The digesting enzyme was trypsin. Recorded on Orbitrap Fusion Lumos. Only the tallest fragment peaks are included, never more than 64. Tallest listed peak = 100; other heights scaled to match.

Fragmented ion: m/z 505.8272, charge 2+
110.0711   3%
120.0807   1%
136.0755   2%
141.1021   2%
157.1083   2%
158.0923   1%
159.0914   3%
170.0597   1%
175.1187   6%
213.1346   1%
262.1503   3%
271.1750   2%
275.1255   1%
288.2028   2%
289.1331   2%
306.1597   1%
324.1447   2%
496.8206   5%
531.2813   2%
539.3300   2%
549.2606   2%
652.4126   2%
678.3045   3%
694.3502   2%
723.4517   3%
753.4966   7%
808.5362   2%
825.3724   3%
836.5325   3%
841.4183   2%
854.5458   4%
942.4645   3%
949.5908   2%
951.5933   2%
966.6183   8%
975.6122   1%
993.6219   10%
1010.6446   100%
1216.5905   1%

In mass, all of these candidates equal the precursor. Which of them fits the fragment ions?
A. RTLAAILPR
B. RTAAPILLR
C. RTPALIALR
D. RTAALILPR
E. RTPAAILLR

C, which is RTPALIALR. In terms of matched b and y ions, the counts are 4 for A, 6 for B, 8 for C, 4 for D and 6 for E.

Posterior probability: 0.99
Marked peaks: y1+ 175.1187, y2+ 288.2028, y7+ 753.4966, y8+ 854.5458, b5+ 539.3300, b6+ 652.4126, b7+ 723.4517, b8+ 836.5325, y1-H2O+ 157.1083, y1-NH3+ 158.0923, y2-NH3+ 271.1750, a8+ 808.5362, parent-H2O++ 496.8206, parent+ 1010.6446